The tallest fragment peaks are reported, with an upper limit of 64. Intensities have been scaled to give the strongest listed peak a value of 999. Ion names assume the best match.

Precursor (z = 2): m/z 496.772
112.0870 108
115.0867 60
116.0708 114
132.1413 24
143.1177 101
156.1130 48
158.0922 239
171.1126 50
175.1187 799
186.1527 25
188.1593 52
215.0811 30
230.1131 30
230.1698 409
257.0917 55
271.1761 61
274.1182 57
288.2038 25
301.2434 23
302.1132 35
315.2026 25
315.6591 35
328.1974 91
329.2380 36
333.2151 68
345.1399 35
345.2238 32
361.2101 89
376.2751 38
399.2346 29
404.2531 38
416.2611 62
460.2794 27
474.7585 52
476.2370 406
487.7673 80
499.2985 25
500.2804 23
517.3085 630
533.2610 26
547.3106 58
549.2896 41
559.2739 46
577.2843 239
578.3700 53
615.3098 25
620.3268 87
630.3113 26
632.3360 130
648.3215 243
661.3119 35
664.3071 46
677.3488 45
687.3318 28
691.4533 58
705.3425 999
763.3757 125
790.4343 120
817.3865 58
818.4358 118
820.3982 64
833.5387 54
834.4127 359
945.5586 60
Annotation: y1 +R (175.12); y2 +I (288.20); y3 +G (345.22); y4 +A (416.26); y5 +T (517.31); y6 +D (632.34); b1 +[TMT6plex]-M (361.21); b2 +D (476.24); b3 +T (577.28); b4 +A (648.32); b5 +G (705.34); y1-NH3 (158.09); y2-NH3 (271.18); y3-NH3 (328.20); y4-NH3 (399.23); y5-H2O (499.30); y5-NH3 (500.28); y6-NH3 (615.31); b3-H2O (559.27); b4-H2O (630.31); b5-H2O (687.33); a1 (333.22); a3 (549.29); a4 (620.33); a5 (677.35); precursor-H2O 2+ (487.77); int GI-CO (143.12); int GI (171.11); int TAG (230.11); int DTAG (345.14); imm R-NH3 (112.09); tag ion (230.17)
Interpretation: [TMT6plex]-MDTAGIR
Confidence in the match: 99%
PTMs: a TMT 6/10/11-plex tag on the N-terminus; Chemical formula: C38[13C]4H74N11[15N]O13S; Calculated monoisotopic mass: 991.5324 Da; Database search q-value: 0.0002; From protein: ATP-dependent protease ATPase subunit HslU (hslU, P63796); Residues: 1-7; Precursor neutral mass: 991.529 Da; Residues the ladder does not order: none

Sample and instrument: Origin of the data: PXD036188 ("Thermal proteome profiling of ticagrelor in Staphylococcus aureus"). Origin (species): Staphylococcus aureus. Experimental condition: tmt mix: ticagrelor doses and temperatures (2D thermal proteome profiling). Proteins were subjected to digestion with trypsin. The measurements were made on Q Exactive.